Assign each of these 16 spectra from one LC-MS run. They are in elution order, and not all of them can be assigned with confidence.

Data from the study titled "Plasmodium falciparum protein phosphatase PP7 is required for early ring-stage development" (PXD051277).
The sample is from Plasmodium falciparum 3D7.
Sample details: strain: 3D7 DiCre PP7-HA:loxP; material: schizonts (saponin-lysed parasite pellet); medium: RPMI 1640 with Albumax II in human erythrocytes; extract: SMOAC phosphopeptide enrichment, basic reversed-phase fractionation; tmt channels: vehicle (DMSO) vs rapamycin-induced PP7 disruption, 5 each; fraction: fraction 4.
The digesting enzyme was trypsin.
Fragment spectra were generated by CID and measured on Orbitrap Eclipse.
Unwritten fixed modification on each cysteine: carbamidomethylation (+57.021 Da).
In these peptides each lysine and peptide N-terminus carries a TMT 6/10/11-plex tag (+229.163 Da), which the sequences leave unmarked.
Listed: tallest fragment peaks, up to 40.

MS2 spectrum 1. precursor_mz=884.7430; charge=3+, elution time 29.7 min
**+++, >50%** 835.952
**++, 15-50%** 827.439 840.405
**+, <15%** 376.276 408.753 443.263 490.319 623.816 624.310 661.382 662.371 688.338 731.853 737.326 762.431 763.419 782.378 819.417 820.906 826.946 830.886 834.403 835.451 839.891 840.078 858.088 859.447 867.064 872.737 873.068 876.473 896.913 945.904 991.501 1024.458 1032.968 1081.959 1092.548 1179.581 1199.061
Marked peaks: 376.276 = y1 +K, 490.319 = y2 +N, 661.382 = y4 +GN, 762.431 = y5 +T, 876.473 = y6 +N, 991.501 = y7 +N[Deamidated], 1092.548 = y8 +T, 1179.581 = y9 +S, 408.753 = b3++ +KND, 737.326 = b8++, 945.904 = b12++, 1081.959 = b15++ +TGN, 859.447 = y6-NH3, 443.263 = b4-H3PO4++, 623.816 = b7-H3PO4++, 688.338 = b8-H3PO4++, 731.853 = b9-H3PO4++, 782.378 = b10-H3PO4++, 839.891 = b11-H3PO4++, 896.913 = b12-H3PO4++, 1032.968 = b15-H3PO4++
ID: KNDS[Phospho]SCNESTN[Deamidated]NTGNNK (prob. 90%)
Monoisotopic mass: 2651.2103 Da
Cleavages seen: 9 of 16
Protein match: ethanolamine-phosphate cytidylyltransferase (PF3D7_1347700, Q8IDM2)
Position in protein: 71-87

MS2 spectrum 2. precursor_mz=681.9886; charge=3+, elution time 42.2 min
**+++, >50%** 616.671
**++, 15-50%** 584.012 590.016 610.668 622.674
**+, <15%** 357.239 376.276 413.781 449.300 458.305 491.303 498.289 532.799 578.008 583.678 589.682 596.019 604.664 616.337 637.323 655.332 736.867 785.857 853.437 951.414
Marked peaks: 376.276 = y1 +K, 491.303 = y2 +D, 498.289 = b5++, 951.414 = y6-H3PO4, 357.239 = b3-H3PO4++, 413.781 = b4-H3PO4++, 449.300 = b5-H3PO4++, 532.799 = b6-H3PO4++, 785.857 = b10-H3PO4++
ID: KGS[Phospho]IAS[Phospho]SS[Phospho]HDK (prob. 45%); or KGS[Phospho]IAS[Phospho]S[Phospho]SHDK (prob. 30%); or KGS[Phospho]IASS[Phospho]S[Phospho]HDK (prob. 10%)
The site of the modification is ambiguous.
Protein match: CCAAT-box DNA binding protein subunit B (PF3D7_0618000, C6KT20)
Position in protein: 293-303

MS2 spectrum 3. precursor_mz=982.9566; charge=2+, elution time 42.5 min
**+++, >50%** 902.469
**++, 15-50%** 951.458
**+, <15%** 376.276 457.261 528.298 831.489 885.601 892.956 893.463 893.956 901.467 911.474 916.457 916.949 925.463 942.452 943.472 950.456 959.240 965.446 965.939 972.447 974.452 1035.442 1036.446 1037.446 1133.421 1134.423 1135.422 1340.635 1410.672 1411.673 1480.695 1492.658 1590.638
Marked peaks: 376.276 = y1 +K, 831.489 = y5, 1133.421 = b8, 457.261 = b3-H3PO4, 528.298 = b4-H3PO4, 1035.442 = b8-H3PO4, 950.456 = parent-CH4SO++, 1036.446 = b8-H3PO4 isotope, 1037.446 = b8-H3PO4 2nd isotope, 1134.423 = b8 isotope, 1135.422 = b8 2nd isotope
ID: SAS[Phospho]ANM[Oxidation]MDNQNVK at M+1 (prob. 40%); or SAS[Phospho]ANMM[Oxidation]DNQNVK at M+1 (prob. 30%); or S[Phospho]ASANMM[Oxidation]DNQNVK at M+1 (prob. 20%)
The site of the modification is ambiguous.
Protein match: J domain-containing protein (PF3D7_1142100, Q8IHU4)
Position in protein: 379-391

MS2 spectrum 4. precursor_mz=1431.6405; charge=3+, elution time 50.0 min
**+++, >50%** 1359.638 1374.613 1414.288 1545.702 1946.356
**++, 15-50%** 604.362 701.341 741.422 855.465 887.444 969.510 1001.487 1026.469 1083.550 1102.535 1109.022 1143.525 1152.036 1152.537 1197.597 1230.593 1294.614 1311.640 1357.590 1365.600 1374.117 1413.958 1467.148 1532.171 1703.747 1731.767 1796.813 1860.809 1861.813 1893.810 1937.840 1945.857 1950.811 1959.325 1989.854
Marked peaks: 604.362 = y3 +NNK, 741.422 = y4 +H, 855.465 = y5 +N, 969.510 = y6 +N, 1083.550 = y7 +N, 1197.597 = y8 +N, 1311.640 = y9 +N, 1152.036 = y18++, 1374.117 = y22++, 1467.148 = y24++ +GE, 1945.857 = y33++, 701.341 = b5, 887.444 = b7 +SV, 1001.487 = b8 +N, 1102.535 = b9 +T, 1230.593 = b10 +Q, 1359.638 = b11 +E, 1545.702 = b13 +GE, 1731.767 = b15 +GE, 1860.809 = b16 +E, 1989.854 = b17 +E, 1294.614 = y9-NH3, 1026.469 = y16-NH3++, 1143.525 = y18-NH3++, 1365.600 = y22-NH3++, 1152.537 = y18++ isotope, 1374.613 = y22++ isotope, 1861.813 = b16 isotope, 1946.356 = y33++ isotope
ID: GDANNSVNTQEGEGEEESFSANEENINNNNNHNNK at M+1 (prob. 99%)
Monoisotopic mass: 4290.8924 Da
Cleavages seen: 18 of 34
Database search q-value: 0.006
Protein match: Translocon component PTEX150 (PF3D7_1436300, Q8ILA1)
Position in protein: 474-508

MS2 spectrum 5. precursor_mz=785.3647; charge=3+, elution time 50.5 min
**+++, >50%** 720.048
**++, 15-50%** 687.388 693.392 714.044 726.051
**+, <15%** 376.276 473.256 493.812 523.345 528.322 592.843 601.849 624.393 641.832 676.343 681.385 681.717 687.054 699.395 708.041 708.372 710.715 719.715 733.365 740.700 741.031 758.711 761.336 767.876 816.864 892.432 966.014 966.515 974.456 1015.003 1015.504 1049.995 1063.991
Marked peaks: 376.276 = y1 +K, 523.345 = y2 +F, 624.393 = y3 +T, 473.256 = b2 +NE, 493.812 = b4++ +KR, 641.832 = b6++ +S[Phospho]E, 974.456 = y6-H3PO4, 892.432 = y10-H3PO4++, 528.322 = b5-H3PO4++, 592.843 = b6-H3PO4++, 676.343 = b7-H3PO4++, 733.365 = b8-H3PO4++, 816.864 = b9-H3PO4++
ID: NEKRS[Phospho]ES[Phospho]NS[Phospho]TFK (prob. 90%)
Monoisotopic mass: 2353.0726 Da
Cleavages seen: 6 of 11
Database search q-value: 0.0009
Protein match: peptidylprolyl isomerase (PF3D7_0812500, Q8IAW1)
Position in protein: 546-557

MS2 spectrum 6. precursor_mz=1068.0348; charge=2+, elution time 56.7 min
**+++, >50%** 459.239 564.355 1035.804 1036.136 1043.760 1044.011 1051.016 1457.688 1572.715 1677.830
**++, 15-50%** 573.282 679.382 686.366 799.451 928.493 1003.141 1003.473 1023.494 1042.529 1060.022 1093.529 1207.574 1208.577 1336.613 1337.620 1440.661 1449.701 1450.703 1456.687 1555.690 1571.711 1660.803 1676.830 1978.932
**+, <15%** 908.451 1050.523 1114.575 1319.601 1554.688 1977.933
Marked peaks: 564.355 = y3 +STK, 679.382 = y4 +D, 908.451 = y6 +ND, 1093.529 = y8 +AN, 1207.574 = y9 +N, 1336.613 = y10 +E, 1449.701 = y11 +L, 1676.830 = y13 +NI, 459.239 = b2 +ND, 573.282 = b3 +N, 686.366 = b4 +I, 799.451 = b5 +L, 928.493 = b6 +E, 1042.529 = b7 +N, 1456.687 = b11, 1571.711 = b12 +D, 1319.601 = y10-NH3, 1554.688 = b12-NH3, 1208.577 = y9 isotope
ID: NDNILENANNDDSTK (prob. 99%)
Monoisotopic mass: 2134.0544 Da
Cleavages seen: 9 of 14
Protein match: GTP-binding protein, putative (PF3D7_1462300, Q8IKL1)
Position in protein: 23-37

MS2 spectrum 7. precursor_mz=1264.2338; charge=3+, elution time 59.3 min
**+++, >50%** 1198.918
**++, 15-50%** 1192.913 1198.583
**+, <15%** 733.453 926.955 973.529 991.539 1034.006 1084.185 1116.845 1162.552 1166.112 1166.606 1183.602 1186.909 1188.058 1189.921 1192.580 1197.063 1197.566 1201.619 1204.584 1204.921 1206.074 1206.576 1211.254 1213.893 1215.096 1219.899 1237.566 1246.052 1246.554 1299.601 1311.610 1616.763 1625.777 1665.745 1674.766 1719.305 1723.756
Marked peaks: 733.453 = y4, 991.539 = y6 +EE, 1625.777 = y11, 926.955 = y13++ +NL, 1162.552 = y17++, 1246.052 = y18++ +S[Phospho], 1299.601 = b7, 973.529 = y6-H2O, 1197.063 = y18-H3PO4++, 1201.619 = b7-H3PO4, 1197.566 = y18-H3PO4++ isotope, 1246.554 = y18++ isotope
ID: DS[Phospho]NSNKDS[Phospho]EENVNLNQYNDEERNSK at M+1 (prob. 50%); or DSNS[Phospho]NKDS[Phospho]EENVNLNQYNDEERNSK at M+1 (prob. 40%)
The site of the modification is ambiguous.
Protein match: Kelch domain-containing protein, putative (PF3D7_1468100, Q8IKF6)
Position in protein: 1894-1918

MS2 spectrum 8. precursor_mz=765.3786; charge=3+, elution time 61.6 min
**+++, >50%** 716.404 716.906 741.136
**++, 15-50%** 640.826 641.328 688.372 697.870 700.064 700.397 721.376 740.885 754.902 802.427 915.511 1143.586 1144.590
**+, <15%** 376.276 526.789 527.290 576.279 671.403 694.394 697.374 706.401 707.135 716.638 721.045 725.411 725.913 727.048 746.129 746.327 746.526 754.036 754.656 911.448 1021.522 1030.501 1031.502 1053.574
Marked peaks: 376.276 = y1 +K, 688.372 = b4, 1030.501 = b7 +NNN, 1143.586 = b8 +L, 640.826 = b9++ +H, 697.374 = b10++ +L, 915.511 = y6-H3PO4, 526.789 = y7-H3PO4++, 527.290 = y7-H3PO4++ isotope, 641.328 = b9++ isotope, 697.870 = b10++ isotope, 1031.502 = b7 isotope, 1144.590 = b8 isotope
ID: EITDNNNLHLS[Phospho]NNEK at M+1 (prob. 98%)
Monoisotopic mass: 2292.1153 Da
Cleavages seen: 6 of 14
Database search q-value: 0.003
Protein match: AP2 domain transcription factor, putative (PF3D7_0613800, C6KSY0)
Position in protein: 3954-3968

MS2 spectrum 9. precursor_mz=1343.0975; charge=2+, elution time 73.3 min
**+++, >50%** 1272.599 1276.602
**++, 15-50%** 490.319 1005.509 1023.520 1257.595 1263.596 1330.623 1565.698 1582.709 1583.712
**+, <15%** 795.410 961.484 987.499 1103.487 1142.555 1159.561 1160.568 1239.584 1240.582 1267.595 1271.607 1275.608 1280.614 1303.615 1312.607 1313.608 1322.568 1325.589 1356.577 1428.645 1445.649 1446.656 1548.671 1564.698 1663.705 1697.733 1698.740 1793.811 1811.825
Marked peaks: 490.319 = y2 +NK, 1159.561 = y7, 1330.623 = y9 +GN, 1445.649 = y10 +N[Deamidated], 1582.709 = y11 +H, 1697.733 = y12 +D, 1103.487 = b7, 1312.607 = y9-H2O, 1313.608 = y9-NH3, 1564.698 = y11-H2O, 1005.509 = b7-H3PO4, 1257.595 = b9-H3PO4, 1160.568 = y7 isotope, 1446.656 = y10 isotope, 1583.712 = y11 isotope, 1698.740 = y12 isotope
ID: TTS[Phospho]FELDHN[Deamidated]GNNYYNDNK (prob. 90%)
Monoisotopic mass: 2684.1798 Da
Cleavages seen: 6 of 17
Protein match: Uncharacterized protein (PF3D7_0714200, Q8IBV5)
Position in protein: 1084-1101

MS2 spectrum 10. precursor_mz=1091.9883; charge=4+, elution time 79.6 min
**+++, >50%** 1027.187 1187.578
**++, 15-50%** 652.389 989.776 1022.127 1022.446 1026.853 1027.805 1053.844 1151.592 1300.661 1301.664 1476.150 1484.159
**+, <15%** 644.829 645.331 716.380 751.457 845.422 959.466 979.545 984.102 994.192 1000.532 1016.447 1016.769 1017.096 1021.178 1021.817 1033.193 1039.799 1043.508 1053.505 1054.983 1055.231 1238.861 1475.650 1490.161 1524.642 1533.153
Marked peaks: 652.389 = y3 +FEK, 751.457 = y4 +V, 979.545 = y6 +NN, 1151.592 = y8 +GD, 644.829 = y9++ +H, 716.380 = b5, 845.422 = b6 +E, 959.466 = b7 +N, 1187.578 = b9 +LD, 1300.661 = b10 +I, 645.331 = y9++ isotope, 1301.664 = b10 isotope
ID: GSINDENLDIPNNCDTSHNNNNNS[Phospho]IHGDNNVFEK at M+1 (prob. 30%); or GSINDENLDIPNNCDTS[Phospho]HNNNNNSIHGDNNVFEK at M+1 (prob. 25%); or GSINDENLDIPNNCDT[Phospho]SHNNNNNSIHGDNNVFEK at M+1 (prob. 10%)
The site of the modification is ambiguous.

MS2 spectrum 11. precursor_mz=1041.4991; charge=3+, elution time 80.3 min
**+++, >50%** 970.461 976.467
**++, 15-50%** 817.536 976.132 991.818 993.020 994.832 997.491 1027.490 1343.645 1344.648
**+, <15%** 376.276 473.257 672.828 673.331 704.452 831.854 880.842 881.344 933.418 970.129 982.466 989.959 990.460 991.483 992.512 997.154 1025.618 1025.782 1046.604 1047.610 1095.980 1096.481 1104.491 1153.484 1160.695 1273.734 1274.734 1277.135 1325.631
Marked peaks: 376.276 = y1 +K, 704.452 = y4 +NTL, 817.536 = y5 +L, 1046.604 = y7 +ND, 1273.734 = y9 +NI, 976.467 = y14++, 473.257 = b2 +QD, 1047.610 = y7 isotope, 1274.734 = y9 isotope
ID: QDNNQLNNS[Phospho]MENHNINDLNTLK at M+1 (prob. 70%); or QDNNQLNN[Deamidated]S[Phospho]MENHNINDLNTLK (prob. 5%)
The 1 Da shift has two readings: isotope or deamidation.

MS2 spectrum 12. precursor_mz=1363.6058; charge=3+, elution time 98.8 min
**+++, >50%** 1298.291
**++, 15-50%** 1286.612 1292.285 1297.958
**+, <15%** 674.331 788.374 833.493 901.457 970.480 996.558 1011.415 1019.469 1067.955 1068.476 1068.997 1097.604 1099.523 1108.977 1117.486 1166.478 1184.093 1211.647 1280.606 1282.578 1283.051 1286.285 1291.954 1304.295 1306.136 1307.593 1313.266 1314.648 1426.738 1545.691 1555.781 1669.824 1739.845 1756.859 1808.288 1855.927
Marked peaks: 833.493 = y5, 996.558 = y6 +Y, 1097.604 = y7 +T, 1211.647 = y8 +N, 1426.738 = y10 +NT, 1555.781 = y11 +E, 1669.824 = y12 +N, 1756.859 = y13 +S, 1855.927 = y14 +V, 1184.093 = y18++, 674.331 = b4, 788.374 = b5 +N, 901.457 = b6 +I, 1166.478 = b17++, 970.480 = b7-H3PO4, 1099.523 = b8-H3PO4, 1011.415 = b15-H3PO4++, 1067.955 = b16-H3PO4++, 1117.486 = b17-H3PO4++
ID: NNSENIS[Phospho]ENS[Phospho]NEHNFIVSNENTNTYTNELK at M+1 (prob. 99%)
Monoisotopic mass: 4086.7887 Da
Cleavages seen: 13 of 29
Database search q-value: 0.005
Protein match: Sox C-terminal domain-containing protein (PF3D7_1138000, Q8IHY4)
Position in protein: 1272-1301

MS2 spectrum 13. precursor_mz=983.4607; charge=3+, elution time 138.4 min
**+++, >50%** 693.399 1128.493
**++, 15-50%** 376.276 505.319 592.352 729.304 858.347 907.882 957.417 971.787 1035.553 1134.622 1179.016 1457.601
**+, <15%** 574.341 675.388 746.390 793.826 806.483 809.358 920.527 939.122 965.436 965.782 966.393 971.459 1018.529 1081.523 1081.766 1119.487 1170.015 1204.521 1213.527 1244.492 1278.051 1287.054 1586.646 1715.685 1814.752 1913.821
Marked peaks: 376.276 = y1 +K, 505.319 = y2 +E, 592.352 = y3 +S, 693.399 = y4 +T, 806.483 = y5 +L, 920.527 = y6 +N, 1035.553 = y7 +D, 1134.622 = y8 +V, 746.390 = y11++ +EEV, 1244.492 = b9, 1457.601 = b11 +NV, 1586.646 = b12 +E, 1715.685 = b13 +E, 1814.752 = b14 +V, 1913.821 = b15 +V, 574.341 = y3-H2O, 675.388 = y4-H2O, 1018.529 = y7-NH3
ID: N[Deamidated]S[Phospho]NTVDSSENVEEVVDNLTSEK (prob. 75%); or NS[Phospho]N[Deamidated]TVDSSENVEEVVDNLTSEK (prob. 15%)
Protein match: KS1 protein (PF3D7_1441100, Q8IL59)
Position in protein: 6-27

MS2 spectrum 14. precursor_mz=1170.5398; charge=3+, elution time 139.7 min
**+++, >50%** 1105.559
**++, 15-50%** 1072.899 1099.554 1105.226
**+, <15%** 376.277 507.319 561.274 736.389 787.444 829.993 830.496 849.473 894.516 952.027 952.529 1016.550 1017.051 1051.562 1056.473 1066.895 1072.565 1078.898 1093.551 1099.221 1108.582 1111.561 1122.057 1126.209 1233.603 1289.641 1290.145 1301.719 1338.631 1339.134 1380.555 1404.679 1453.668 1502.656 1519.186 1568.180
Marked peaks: 376.277 = y1 +K, 507.319 = y2 +M, 736.389 = y4 +ND, 849.473 = y5 +I, 561.274 = b3 +ESD, 787.444 = b5 +LL, 1301.719 = b10, 829.993 = b11++ +K, 894.516 = b12++ +E, 952.027 = b13++ +D, 1016.550 = b14++ +E, 1380.555 = y9-H3PO4, 1338.631 = b19-H3PO4++, 830.496 = b11++ isotope, 952.529 = b13++ isotope, 1017.051 = b14++ isotope, 1339.134 = b19-H3PO4++ isotope
ID: ESDLLTNSLVKEDES[Phospho]NS[Phospho]T[Phospho]INDMK (prob. 95%)
Monoisotopic mass: 3508.5943 Da
Cleavages seen: 11 of 22
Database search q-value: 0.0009
Protein match: Actin-related protein, putative (PF3D7_0719300, Q8IBQ9)
Position in protein: 616-638

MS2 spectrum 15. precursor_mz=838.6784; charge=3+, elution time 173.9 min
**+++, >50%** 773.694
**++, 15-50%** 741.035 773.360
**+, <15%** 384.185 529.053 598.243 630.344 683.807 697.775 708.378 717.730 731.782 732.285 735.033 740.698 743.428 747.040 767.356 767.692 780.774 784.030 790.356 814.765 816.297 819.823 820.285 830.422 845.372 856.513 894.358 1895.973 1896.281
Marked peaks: 767.356 = y4, 384.185 = y4++, 598.243 = y7++ +S[Phospho]NF, 630.344 = b3 +WVD, 743.428 = b4 +L, 856.513 = b5 +L, 780.774 = y10-H3PO4++
ID: WVDLLS[Phospho]S[Phospho]ES[Phospho]NFSHS[Phospho]K (prob. 45%); or WVDLLS[Phospho]S[Phospho]ES[Phospho]NFS[Phospho]HSK (prob. 30%)
The site of the modification is ambiguous.

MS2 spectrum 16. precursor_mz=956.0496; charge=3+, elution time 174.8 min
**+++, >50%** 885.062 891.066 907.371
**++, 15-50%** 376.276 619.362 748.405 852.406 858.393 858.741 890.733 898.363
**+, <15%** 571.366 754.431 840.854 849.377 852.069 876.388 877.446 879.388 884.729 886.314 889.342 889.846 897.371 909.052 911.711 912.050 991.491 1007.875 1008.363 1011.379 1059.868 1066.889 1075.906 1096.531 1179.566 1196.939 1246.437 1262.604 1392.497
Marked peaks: 376.276 = y1 +K, 619.362 = y3 +NE, 748.405 = y4 +E, 877.446 = y5 +E, 991.491 = y6 +N, 1007.875 = y13++, 571.366 = b3 +DIL, 852.406 = b5 +S[Phospho]N, 1096.531 = b7 +PF, 754.431 = b5-H3PO4, 1179.566 = b8-H3PO4
ID: DILS[Phospho]NPFT[Phospho]TS[Phospho]S[Phospho]YNEENEK (prob. 30%); or DILS[Phospho]NPFTT[Phospho]S[Phospho]S[Phospho]YNEENEK (prob. 25%); or DILS[Phospho]NPFT[Phospho]T[Phospho]S[Phospho]SYNEENEK (prob. 10%); or DILS[Phospho]NPFT[Phospho]T[Phospho]SS[Phospho]YNEENEK (prob. 10%)
The site of the modification is ambiguous.